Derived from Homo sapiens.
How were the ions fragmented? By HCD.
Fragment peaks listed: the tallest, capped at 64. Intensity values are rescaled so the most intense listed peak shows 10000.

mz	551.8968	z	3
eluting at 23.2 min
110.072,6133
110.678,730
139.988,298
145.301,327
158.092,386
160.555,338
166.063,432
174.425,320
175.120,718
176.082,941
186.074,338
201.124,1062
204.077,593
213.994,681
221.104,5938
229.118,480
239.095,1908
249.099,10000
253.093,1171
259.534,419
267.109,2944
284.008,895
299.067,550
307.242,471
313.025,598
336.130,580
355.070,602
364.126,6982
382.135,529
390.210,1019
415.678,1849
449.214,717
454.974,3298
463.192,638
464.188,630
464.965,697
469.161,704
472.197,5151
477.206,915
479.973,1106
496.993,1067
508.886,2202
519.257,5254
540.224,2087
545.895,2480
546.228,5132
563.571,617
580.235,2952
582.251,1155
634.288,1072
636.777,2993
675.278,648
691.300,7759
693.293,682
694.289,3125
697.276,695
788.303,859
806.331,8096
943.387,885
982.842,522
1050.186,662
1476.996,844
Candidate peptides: {"EHDLSEHDGDEQSR": "firm, 99%"}
Mods: none
Theoretical neutral mass: 1652.6663 Da
Precursor error: +1.4 ppm
Matched intensity: 72%
Backbone bonds with an ion: 12 of 13
Taxon: Homo sapiens
Measured neutral mass: 1652.669 Da
Residues whose order the peaks leave open: Q12-S13
Explained peaks:
249.099,b2-H2O+
806.331,y7+
691.300,y6+
364.126,b3-H2O+
110.072,H immonium
519.257,y4+
472.197,y8++
546.228,prec-NH3+++
694.289,y12++
636.777,y11++
580.235,y10++
267.109,b2+
545.895,prec-H2O+++
508.886,y13+++
415.678,b7-H2O++
253.093,int. HD
582.251,b5+
634.288,y5+
201.124,int. LS
390.210,y3+
477.206,b4-H2O+
943.387,y8+
175.120,y1+
693.293,b6-H2O+
463.192,y8-H2O++
382.135,b3+
229.118,int. DL
158.092,y1-NH3+